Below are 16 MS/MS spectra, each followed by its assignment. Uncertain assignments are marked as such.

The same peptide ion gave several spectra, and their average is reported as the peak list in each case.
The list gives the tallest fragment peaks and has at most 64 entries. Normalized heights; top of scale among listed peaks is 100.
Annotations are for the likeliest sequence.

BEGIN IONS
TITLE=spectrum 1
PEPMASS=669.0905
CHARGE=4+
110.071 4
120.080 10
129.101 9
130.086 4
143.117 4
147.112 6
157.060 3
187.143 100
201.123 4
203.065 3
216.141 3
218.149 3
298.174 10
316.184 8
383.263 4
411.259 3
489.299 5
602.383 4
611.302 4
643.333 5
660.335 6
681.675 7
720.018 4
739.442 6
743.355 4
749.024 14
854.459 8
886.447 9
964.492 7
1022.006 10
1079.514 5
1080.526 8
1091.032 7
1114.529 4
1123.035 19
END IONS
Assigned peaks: 110.071 immonium H; 129.101 y1-H2O; 130.086 y1-NH3; 147.112 y1; 187.143 a2; 201.123 y2-NH3; 203.065 int SD; 218.149 y2; 298.174 b3-H2O; 316.184 b3; 411.259 b4-H2O; 489.299 y5; 602.383 y6; 643.333 y18^3+; 681.675 y19^3+; 720.018 y20^3+; 739.442 y7; 749.024 y21^3+; 854.459 y8; 886.447 y16^2+; 964.492 y18^2+; 1022.006 y19^2+; 1079.514 y20^2+; 1091.032 y21-CH4SO^2+; 1114.529 y21-NH3^2+; 1123.035 y21^2+
Putative peptide: TLTISDN(deam)GVGM(ox)TRDEVIDHLGTIAK
Probability correct: 0.99
Mods: deamidation on N7 and oxidation on M11
Molecular formula: C112H189N31O42S
Matched intensity: 85%
Source protein: Chaperone protein HtpG (htpG, P0A6Z3)
Residues whose order the peaks leave open: T1-T3, G8-V9, G10-I17, G21-I23

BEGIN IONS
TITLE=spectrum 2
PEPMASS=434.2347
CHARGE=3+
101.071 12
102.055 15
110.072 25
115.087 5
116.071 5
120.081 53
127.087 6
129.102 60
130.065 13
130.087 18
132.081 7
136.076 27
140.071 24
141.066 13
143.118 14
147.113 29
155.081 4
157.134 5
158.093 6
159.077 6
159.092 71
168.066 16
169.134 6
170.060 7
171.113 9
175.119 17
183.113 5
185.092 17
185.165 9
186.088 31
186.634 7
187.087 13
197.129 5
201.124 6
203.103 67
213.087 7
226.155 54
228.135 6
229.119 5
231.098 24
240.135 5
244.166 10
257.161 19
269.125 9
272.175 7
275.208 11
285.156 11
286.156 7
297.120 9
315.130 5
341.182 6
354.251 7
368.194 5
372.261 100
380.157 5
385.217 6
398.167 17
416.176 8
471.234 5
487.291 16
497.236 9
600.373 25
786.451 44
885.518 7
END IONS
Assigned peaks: 102.055 immonium E; 129.102 y1-H2O; 130.087 y1-NH3; 143.118 int AV-CO; 147.113 y1; 159.092 immonium W; 171.113 int AV; 186.088 int GGA; 186.634 y3^2+; 201.124 int LD-CO; 203.103 a2; 213.087 b2-H2O; 226.155 int PK; 228.135 int GAV; 229.119 int LD; 231.098 b2; 275.208 y2; 285.156 int GGAV; 286.156 int VW; 315.130 int EGGA; 341.182 int DPK; 354.251 y3-H2O; 372.261 y3; 385.217 y6-NH3^2+; 398.167 b5-H2O; 416.176 b5; 487.291 y4; 497.236 b6-H2O; 600.373 y5; 786.451 y6; 885.518 y7
Putative peptide: TEGGAVWLDPKK
Probability correct: 0.99
Mods: none
Molecular formula: C59H93N15O18
Matched intensity: 65%
Source protein: Tyrosine--tRNA ligase (tyrS, P0AGJ9)
Residues whose order the peaks leave open: T1-E2, G3-A5

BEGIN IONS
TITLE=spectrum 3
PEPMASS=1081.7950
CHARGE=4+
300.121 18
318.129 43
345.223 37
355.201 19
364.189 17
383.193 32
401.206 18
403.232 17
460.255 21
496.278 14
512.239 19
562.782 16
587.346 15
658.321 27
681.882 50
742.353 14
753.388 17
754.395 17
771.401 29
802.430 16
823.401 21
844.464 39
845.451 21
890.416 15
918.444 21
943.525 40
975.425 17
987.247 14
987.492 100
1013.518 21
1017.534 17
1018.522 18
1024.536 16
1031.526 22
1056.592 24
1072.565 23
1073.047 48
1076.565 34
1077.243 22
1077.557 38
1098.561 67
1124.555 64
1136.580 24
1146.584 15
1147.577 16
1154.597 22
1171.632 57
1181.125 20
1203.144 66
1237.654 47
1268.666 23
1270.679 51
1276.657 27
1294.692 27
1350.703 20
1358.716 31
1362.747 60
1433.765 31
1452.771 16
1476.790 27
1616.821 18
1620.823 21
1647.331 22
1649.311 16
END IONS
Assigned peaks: 300.121 b3-H2O; 318.129 b3; 345.223 y3; 383.193 int PEGV; 401.206 int GTIE; 460.255 y4; 512.239 int PEGVE; 562.782 y10^2+; 771.401 b8-H2O; 802.430 y22^3+; 918.444 b9; 987.492 y9; 1013.518 b10-H2O; 1031.526 b10; 1077.557 prec-NH3^4+; 1098.561 y30^3+; 1124.555 y10; 1154.597 y21^2+; 1203.144 y22^2+; 1237.654 y11; 1276.657 y23^2+; 1350.703 y12; 1433.765 y13-H2O; 1647.331 y30^2+
Putative peptide: TTDVTGTIELPEGVEMVM(ox)PGDNIKMVVTLIHPIAMDDGLR
Probability correct: 0.45
Also possible: TTDVTGTIELPEGVEM(ox)VMPGDNIKMVVTLIHPIAMDDGLR, probability 0.40
The peaks do not settle the modification site.

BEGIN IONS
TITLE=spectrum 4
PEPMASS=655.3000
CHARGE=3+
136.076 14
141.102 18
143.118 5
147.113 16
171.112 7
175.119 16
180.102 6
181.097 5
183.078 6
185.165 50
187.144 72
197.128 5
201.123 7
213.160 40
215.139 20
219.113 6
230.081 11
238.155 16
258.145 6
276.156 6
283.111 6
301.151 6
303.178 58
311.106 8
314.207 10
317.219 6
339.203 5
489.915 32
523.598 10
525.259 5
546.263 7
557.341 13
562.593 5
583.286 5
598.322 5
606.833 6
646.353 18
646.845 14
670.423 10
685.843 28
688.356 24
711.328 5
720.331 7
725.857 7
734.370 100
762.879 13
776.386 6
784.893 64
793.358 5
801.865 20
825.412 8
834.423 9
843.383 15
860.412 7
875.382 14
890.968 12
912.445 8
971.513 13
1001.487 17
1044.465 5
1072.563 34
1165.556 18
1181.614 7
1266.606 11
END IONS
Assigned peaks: 136.076 immonium Y; 147.113 y1; 187.144 a2; 197.128 b2-H2O; 215.139 b2; 258.145 y2-H2O; 276.156 y2; 525.259 y9^2+; 688.356 y6; 711.328 y12-H2O^2+; 720.331 y12^2+; 793.358 y13-NH3^2+; 801.865 y13^2+; 825.412 y7; 843.383 y14-CH4SO^2+; 875.382 y14^2+; 912.445 y8
Putative peptide: TLM(ox)YEFNHSHPSEVEK
Probability correct: 0.99
Mods: oxidation on M3
Molecular formula: C86H126N22O29S
Matched intensity: 25%
Source protein: Galactoside O-acetyltransferase (lacA, P07464)
Residues whose order the peaks leave open: T1-L2, E5-N7, P11-V14

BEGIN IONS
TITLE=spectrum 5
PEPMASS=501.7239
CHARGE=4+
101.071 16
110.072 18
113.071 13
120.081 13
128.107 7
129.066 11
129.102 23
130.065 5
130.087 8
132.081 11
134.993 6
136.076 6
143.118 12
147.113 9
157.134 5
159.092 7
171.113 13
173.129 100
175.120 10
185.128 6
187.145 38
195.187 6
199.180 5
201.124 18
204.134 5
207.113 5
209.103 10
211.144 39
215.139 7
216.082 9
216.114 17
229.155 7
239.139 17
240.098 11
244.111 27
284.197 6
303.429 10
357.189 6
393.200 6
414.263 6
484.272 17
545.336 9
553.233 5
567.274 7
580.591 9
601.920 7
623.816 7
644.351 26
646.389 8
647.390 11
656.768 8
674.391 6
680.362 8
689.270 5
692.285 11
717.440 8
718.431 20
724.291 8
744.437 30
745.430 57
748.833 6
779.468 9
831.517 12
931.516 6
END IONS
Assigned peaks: 110.072 immonium H; 129.102 y1-H2O; 130.087 y1-NH3; 147.113 y1; 159.092 immonium W; 173.129 a2; 201.124 b2; 357.189 int GWI; 553.233 y5; 601.920 y15^3+; 692.285 y12-CH4SO^2+; 724.291 y12^2+
Putative peptide: TVGWIAHWSEM(ox)HSDGM(ox)K
Probability correct: 0.85
Mods: oxidation on M11 and oxidation on M16
Molecular formula: C87H126N24O27S2
Matched intensity: 26%
Source protein: Citrate synthase (gltA, P0ABH7)
Residues whose order the peaks leave open: T1-V2, G3-I5, A6-H12, S13-M16

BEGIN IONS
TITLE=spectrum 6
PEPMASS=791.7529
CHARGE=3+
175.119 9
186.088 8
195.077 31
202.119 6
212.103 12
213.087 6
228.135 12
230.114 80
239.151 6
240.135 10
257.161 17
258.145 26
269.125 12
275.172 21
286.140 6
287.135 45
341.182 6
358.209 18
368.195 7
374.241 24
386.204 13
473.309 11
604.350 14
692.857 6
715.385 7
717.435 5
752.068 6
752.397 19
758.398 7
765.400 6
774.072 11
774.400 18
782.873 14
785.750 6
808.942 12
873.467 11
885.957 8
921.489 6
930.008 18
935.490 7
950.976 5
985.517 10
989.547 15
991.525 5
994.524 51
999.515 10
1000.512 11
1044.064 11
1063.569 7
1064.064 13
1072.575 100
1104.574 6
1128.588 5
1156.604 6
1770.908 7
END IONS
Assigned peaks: 186.088 int QG; 202.119 a2; 212.103 b2-H2O; 213.087 b2-NH3; 228.135 int VQ; 230.114 b2; 257.161 y2-H2O; 258.145 y2-NH3; 269.125 b3-H2O; 275.172 y2; 286.140 int GVE; 287.135 b3; 358.209 a4; 368.195 b4-H2O; 374.241 y3; 386.204 b4; 473.309 y4; 604.350 y5; 692.857 b12^2+; 715.385 y19^3+; 717.435 y6; 752.397 y13^2+; 785.750 prec-H2O^3+; 808.942 y14^2+; 873.467 y15^2+; 921.489 y16-NH3^2+; 930.008 y16^2+; 950.976 b17^2+; 985.517 y17-H2O^2+; 989.547 y9; 994.524 y17^2+; 1000.512 b18^2+; 1044.064 y18^2+; 1063.569 y19-H2O^2+; 1064.064 y19-NH3^2+; 1072.575 y19^2+; 1104.574 y10
Putative peptide: TQGVELEIRKDDGNTIMVVQK
Probability correct: 0.99
Mods: none
Molecular formula: C100H173N29O35S
Matched intensity: 79%
Source protein: Outer membrane lipoprotein SlyB (slyB, P0A905)
Residues whose order the peaks leave open: T1-Q2, R9-D11, G13-T15, Q20-K21

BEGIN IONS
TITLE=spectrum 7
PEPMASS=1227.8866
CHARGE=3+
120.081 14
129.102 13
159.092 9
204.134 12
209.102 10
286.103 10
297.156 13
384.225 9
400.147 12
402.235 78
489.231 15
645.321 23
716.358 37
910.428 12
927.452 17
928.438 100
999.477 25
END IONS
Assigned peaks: 120.081 immonium F; 129.102 y1-H2O; 159.092 immonium W; 204.134 y2; 286.103 b3-H2O; 384.225 y4-H2O; 400.147 b5-H2O; 402.235 y4; 645.321 y7; 716.358 y8; 910.428 y10-H2O; 928.438 y10; 999.477 y11
Putative peptide: SSEGGVFNNAAQVWNHTFYWNC(cam)LAPN(deam)AGGEPTGK
Probability correct: 0.60

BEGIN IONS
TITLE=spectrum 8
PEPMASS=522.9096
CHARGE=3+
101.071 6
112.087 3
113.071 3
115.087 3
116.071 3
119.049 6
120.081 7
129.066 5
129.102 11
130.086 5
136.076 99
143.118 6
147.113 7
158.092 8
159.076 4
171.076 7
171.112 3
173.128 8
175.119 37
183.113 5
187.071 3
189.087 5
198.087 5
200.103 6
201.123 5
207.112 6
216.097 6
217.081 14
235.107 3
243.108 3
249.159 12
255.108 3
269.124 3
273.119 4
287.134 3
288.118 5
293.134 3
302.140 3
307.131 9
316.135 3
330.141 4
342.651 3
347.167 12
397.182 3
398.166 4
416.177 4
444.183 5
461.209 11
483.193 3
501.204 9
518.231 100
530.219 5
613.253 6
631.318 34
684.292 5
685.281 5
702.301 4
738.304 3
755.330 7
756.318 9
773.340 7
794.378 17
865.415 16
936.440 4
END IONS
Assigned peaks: 101.071 immonium Q; 112.087 immonium R-NH3; 136.076 immonium Y; 143.118 int IG-CO; 158.092 y1-NH3; 159.076 int DA-CO; 171.112 int IG; 175.119 y1; 187.071 int DA; 189.087 a2; 198.087 int NT-H2O; 200.103 int AQ; 207.112 int AY-CO; 216.097 int NT; 217.081 b2; 235.107 int AY; 243.108 int QN; 269.124 int NTA-H2O; 273.119 y2-NH3; 287.134 int NTA; 288.118 b3; 330.141 y3-NH3; 347.167 y3; 398.166 b4-H2O; 416.177 b4; 444.183 y4-NH3; 461.209 y4; 501.204 y5-NH3; 518.231 y5; 530.219 b5; 613.253 b6-H2O; 631.318 y6; 684.292 b7-H2O; 685.281 b7-NH3; 702.301 b7; 755.330 b8-H2O; 756.318 b8-NH3; 773.340 b8; 794.378 y7; 865.415 y8
Putative peptide: TDAQNTAAYIGNGDR
Probability correct: 0.99
Mods: none
Molecular formula: C63H99N21O26
Matched intensity: 80%
Source protein: Outer membrane porin C (ompC, P06996)
Residues whose order the peaks leave open: T1-D2, T6-A7, G13-D14

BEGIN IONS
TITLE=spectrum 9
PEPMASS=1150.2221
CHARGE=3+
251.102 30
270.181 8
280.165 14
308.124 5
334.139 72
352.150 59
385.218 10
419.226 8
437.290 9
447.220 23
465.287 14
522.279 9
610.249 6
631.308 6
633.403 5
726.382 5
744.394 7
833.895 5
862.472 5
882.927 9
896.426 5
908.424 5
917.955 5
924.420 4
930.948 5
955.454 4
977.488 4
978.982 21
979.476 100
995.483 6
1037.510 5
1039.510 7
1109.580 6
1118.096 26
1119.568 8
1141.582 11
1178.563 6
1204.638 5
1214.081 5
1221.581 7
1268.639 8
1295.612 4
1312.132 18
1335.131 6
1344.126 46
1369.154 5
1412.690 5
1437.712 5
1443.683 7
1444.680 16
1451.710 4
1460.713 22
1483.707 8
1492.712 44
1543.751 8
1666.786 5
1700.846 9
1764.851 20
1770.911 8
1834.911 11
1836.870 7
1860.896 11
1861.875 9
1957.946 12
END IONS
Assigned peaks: 251.102 b2; 334.139 b3-H2O; 352.150 b3; 385.218 y3; 447.220 b4-H2O; 522.279 y4; 610.249 int PYAYD; 631.308 b6-H2O; 744.394 b7-H2O; 882.927 y14^2+; 1039.510 y17^2+; 1178.563 y19^2+; 1204.638 y10-CH4SO; 1214.081 y20^2+; 1268.639 y10; 1295.612 y21^2+; 1312.132 y22-CH4SO^2+; 1335.131 y22-H2O^2+; 1344.126 y22^2+; 1460.713 y25-CH4SO^2+; 1483.707 y25-H2O^2+; 1492.712 y25^2+; 1666.786 b15-H2O; 1700.846 y14-CH4SO; 1764.851 y14
Putative peptide: SYTLPSLPYAYDALEPHFDKQTM(ox)EIHHTK
Probability correct: 0.90
Mods: oxidation on M23
Molecular formula: C157H230N38O48S
Matched intensity: 52%
Source protein: Superoxide dismutase [Mn] (sodA, P00448)
Residues whose order the peaks leave open: S1-Y2, P5-L7, Y11-D12, A13-E15, P16-D19, K20-I25, H27-K29

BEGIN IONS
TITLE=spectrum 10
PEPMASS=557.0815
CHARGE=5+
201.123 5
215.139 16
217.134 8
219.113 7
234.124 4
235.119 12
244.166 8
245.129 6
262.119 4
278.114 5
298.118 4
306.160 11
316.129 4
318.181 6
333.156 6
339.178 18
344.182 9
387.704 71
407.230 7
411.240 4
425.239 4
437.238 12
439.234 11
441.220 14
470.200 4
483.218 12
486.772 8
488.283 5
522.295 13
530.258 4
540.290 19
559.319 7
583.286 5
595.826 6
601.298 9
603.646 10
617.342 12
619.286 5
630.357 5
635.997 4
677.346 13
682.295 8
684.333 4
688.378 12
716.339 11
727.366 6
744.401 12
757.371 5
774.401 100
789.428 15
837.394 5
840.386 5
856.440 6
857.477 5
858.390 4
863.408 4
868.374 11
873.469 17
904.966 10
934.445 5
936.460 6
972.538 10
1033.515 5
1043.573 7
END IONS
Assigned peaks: 215.139 b2; 217.134 int PF-CO; 219.113 int FA; 234.124 int NF-CO; 235.119 int PH; 245.129 int PF; 262.119 int NF; 278.114 int YN; 298.118 int EW-H2O; 316.129 int EW; 318.181 int FAV; 333.156 int NFA; 339.178 y5^2+; 344.182 b3; 387.704 y6^2+; 437.238 y7^2+; 439.234 int PPPF; 441.220 y3; 486.772 y8^2+; 522.295 y9^2+; 530.258 b4; 540.290 y4; 583.286 b5-H2O; 595.826 y10^2+; 601.298 b5; 603.646 y15^3+; 619.286 int PPFYN; 635.997 y16^3+; 677.346 y5; 684.333 b6-H2O; 716.339 int PPPFYN; 757.371 y6-NH3; 774.401 y6; 856.440 y14^2+; 873.469 y7; 904.966 y15^2+; 972.538 y8; 1043.573 y9
Putative peptide: TLEWATSSPPPFYNFAVVPHVHER
Probability correct: 0.99
Mods: none
Molecular formula: C131H185N33O35
Matched intensity: 72%
Source protein: Cytochrome bo(3) ubiquinol oxidase subunit 1 (cyoB, P0ABI8)
Residues whose order the peaks leave open: T1-L2, T6-S8, P11-N14, H22-R24

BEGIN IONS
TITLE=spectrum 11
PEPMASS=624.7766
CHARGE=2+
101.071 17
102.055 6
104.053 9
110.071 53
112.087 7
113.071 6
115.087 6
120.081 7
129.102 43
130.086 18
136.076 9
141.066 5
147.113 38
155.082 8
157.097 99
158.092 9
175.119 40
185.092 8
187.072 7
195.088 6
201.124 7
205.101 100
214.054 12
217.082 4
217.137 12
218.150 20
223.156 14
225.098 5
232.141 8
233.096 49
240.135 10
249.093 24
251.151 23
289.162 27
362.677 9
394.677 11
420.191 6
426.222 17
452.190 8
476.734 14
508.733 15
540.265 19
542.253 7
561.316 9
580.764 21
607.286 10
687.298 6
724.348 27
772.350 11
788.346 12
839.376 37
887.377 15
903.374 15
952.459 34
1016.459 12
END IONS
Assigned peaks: 104.053 immonium M; 110.071 immonium H; 112.087 immonium R-NH3; 158.092 y1-NH3; 175.119 y1; 205.101 a2; 232.141 y2; 233.096 b2; 289.162 y3; 362.677 y7-CH4SO^2+; 394.677 y7^2+; 420.191 y8-CH4SO^2+; 426.222 y4; 452.190 y8^2+; 476.734 y9-CH4SO^2+; 508.733 y9^2+; 540.265 y5; 687.298 y6; 724.348 y7-CH4SO; 788.346 y7; 839.376 y8-CH4SO; 903.374 y8; 952.459 y9-CH4SO; 1016.459 y9
Putative peptide: TMLDTM(ox)NHGGR
Probability correct: 0.99
Mods: oxidation on M6
Molecular formula: C48H81N17O18S2
Matched intensity: 53%
Source protein: L-threonine 3-dehydrogenase (tdh, P07913)
Residues whose order the peaks leave open: T1-M2

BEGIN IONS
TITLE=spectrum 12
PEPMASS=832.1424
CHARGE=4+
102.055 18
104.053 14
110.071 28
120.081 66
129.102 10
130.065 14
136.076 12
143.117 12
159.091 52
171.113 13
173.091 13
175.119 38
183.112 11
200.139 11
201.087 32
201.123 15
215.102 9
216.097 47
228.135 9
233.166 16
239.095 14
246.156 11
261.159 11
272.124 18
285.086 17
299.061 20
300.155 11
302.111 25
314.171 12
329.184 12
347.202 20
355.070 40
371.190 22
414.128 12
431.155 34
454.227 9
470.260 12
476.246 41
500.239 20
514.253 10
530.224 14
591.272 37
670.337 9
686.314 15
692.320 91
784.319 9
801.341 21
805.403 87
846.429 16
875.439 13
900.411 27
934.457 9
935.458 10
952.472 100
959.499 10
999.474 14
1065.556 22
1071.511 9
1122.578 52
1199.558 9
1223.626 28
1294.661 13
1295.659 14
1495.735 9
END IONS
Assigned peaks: 102.055 immonium E; 104.053 immonium M; 110.071 immonium H; 120.081 immonium F; 136.076 immonium Y; 175.119 y1; 216.097 b2; 329.184 b3; 670.337 y12^2+
Putative peptide: TNLAGLMDGYFHHEASIEGGQHLNVNVMN(deam)R
Probability correct: 0.20
Also possible: TNLAGLMDGYFHHEASIEGGQHLN(deam)VNVMNR, probability 0.10; TNLAGLMDGYFHHEASIEGGQHLNVN(deam)VMNR, probability 0.10; TN(deam)LAGLMDGYFHHEASIEGGQHLNVNVMNR, probability 0.10
The peaks do not settle the modification site.

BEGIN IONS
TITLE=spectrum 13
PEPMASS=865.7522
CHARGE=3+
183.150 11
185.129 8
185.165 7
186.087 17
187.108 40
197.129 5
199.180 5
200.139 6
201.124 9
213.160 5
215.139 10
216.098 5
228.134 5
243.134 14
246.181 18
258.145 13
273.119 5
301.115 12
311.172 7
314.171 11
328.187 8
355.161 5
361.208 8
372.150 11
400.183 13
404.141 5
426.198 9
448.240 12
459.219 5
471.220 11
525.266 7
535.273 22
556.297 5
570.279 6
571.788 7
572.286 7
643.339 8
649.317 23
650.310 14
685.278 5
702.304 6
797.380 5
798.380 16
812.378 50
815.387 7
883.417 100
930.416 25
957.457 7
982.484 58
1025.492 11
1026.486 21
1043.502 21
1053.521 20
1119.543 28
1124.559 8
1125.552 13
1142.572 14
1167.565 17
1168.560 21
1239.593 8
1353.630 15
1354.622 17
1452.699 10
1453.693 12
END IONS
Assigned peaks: 185.165 int LV-CO; 186.087 int AN; 187.108 b2; 213.160 int LV; 216.098 int SQ; 246.181 y2; 258.145 b3; 273.119 int ANS; 314.171 int VVD; 328.187 int DLV; 355.161 b4-NH3; 361.208 y3; 404.141 int NSSD; 448.240 y4; 459.219 b5; 535.273 y5; 649.317 y6; 650.310 y6 isotope; 685.278 b7-NH3; 702.304 b7; 797.380 b8-H2O; 812.378 y7; 815.387 b8; 883.417 y8; 930.416 b9; 982.484 y9; 1025.492 b10-H2O; 1043.502 b10; 1053.521 y10; 1124.559 b11-H2O; 1125.552 b11-NH3; 1142.572 b11; 1168.560 y11; 1239.593 y12; 1354.622 y13; 1453.693 y14
Putative peptide: SVANSQDIDLVVDAN(deam)AVAYNSSDVK
Probability correct: 0.99
Mods: deamidation on N15
Molecular formula: C109H175N29O44
Matched intensity: 68%
Source protein: Chaperone protein Skp (skp, P0AEU7)
Residues whose order the peaks leave open: S1-V2, N4-S5, Q6-D7, V24-K25

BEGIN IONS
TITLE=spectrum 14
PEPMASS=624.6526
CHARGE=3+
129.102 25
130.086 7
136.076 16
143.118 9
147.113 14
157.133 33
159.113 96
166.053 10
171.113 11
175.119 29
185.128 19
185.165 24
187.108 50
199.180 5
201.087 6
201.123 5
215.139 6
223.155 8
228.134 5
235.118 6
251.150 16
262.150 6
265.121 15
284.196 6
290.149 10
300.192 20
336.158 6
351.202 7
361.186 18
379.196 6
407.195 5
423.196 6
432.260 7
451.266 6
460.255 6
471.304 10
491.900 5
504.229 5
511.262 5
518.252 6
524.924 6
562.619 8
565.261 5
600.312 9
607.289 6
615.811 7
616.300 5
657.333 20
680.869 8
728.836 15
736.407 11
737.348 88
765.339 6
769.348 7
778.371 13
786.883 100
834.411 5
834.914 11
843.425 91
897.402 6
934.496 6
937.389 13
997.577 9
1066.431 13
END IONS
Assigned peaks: 136.076 immonium Y; 159.113 a2; 175.119 y1; 187.108 b2; 300.192 b3; 407.195 int YKD; 451.266 y3; 511.262 b9^2+; 524.924 y12^3+; 562.619 y13^3+; 600.312 y9^2+; 657.333 y10^2+; 728.836 y11-NH3^2+; 736.407 y5; 737.348 y11^2+; 778.371 y12-NH3^2+; 786.883 y12^2+; 834.411 y6-NH3; 834.914 y13-NH3^2+; 843.425 y13^2+
Putative peptide: SVIVC(cam)NGYKDREYIR
Probability correct: 0.99
Mods: carbamidomethylation on C5
Molecular formula: C81H130N24O25S
Matched intensity: 59%
Source protein: Biosynthetic arginine decarboxylase (speA, P21170)
Residues whose order the peaks leave open: S1-V2, G7-K9, R11-E12, Y13-I14

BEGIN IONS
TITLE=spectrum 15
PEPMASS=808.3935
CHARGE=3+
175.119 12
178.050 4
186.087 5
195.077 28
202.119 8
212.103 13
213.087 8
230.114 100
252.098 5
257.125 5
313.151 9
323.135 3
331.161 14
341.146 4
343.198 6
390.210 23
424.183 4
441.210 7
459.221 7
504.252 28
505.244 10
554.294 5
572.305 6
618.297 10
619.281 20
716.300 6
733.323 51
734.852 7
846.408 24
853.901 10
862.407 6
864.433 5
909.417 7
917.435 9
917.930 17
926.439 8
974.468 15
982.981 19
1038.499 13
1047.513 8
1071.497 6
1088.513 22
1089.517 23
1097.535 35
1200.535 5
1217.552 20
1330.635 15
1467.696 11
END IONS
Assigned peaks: 175.119 y1; 202.119 a2; 212.103 b2-H2O; 213.087 b2-NH3; 230.114 b2; 257.125 int QQ; 313.151 b3-H2O; 331.161 b3; 343.198 int TQL; 390.210 y3; 441.210 b4-H2O; 459.221 b4; 504.252 y4; 554.294 b5-H2O; 572.305 b5; 619.281 y5; 716.300 y6-NH3; 733.323 y6; 846.408 y7; 853.901 y14-NH3^2+; 862.407 y14^2+; 917.435 y15-H2O^2+; 917.930 y15-NH3^2+; 926.439 y15^2+; 974.468 y8; 982.981 y16^2+; 1038.499 y17-NH3^2+; 1088.513 y9; 1089.517 y9 isotope; 1097.535 y18^2+; 1200.535 y10-NH3; 1217.552 y10; 1330.635 y11; 1467.696 y12
Putative peptide: TQTQLQQQHLENQINN(deam)NSQR
Probability correct: 0.45
Also possible: TQTQLQQQHLENQINNN(deam)SQR, probability 0.35; TQTQLQQQHLENQIN(deam)NNSQR, probability 0.15
The peaks do not settle the modification site.
Source protein: Uncharacterized protein YhhA (yhhA, P0ADX7)

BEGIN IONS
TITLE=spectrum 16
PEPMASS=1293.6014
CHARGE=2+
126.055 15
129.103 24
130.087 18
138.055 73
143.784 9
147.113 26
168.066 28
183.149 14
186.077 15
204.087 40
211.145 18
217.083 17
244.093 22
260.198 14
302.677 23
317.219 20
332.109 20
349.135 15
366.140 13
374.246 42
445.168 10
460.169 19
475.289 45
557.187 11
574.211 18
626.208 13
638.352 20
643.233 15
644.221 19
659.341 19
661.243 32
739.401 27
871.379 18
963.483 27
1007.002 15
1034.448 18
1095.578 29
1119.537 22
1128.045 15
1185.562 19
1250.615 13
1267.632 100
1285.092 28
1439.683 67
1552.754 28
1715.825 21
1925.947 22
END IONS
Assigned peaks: 129.103 y1-H2O; 130.087 y1-NH3; 147.113 y1; 183.149 int PL-CO; 211.145 int PL; 217.083 b2; 244.093 int DQ; 260.198 y2; 317.219 y3; 332.109 b3; 445.168 int DQNS; 460.169 b4; 475.289 y5; 557.187 b5-NH3; 574.211 b5; 638.352 y6; 643.233 b6-H2O; 644.221 b6-NH3; 659.341 int PLYIGN(deam); 661.243 b6; 739.401 y7; 871.379 b8; 963.483 y18^2+; 1007.002 y19^2+; 1034.448 b9; 1095.578 y10; 1119.537 y21-NH3^2+; 1128.045 y21^2+; 1185.562 y22^2+; 1250.615 y12-NH3; 1267.632 y12; 1285.092 prec-NH3^2+; 1439.683 y14; 1552.754 y15; 1715.825 y16; 1925.947 y18
Putative peptide: TDDQNSPLYIGN(deam)GDRAETYTGGLK
Probability correct: 0.99
Mods: deamidation on N12
Molecular formula: C109H168N30O43
Matched intensity: 75%
Residues whose order the peaks leave open: T1-D2, P7-L8, G11-N12, G13-D14, R15-E17, T20-G21

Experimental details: Taxonomy: Escherichia coli. The experiment used HCD for fragmentation.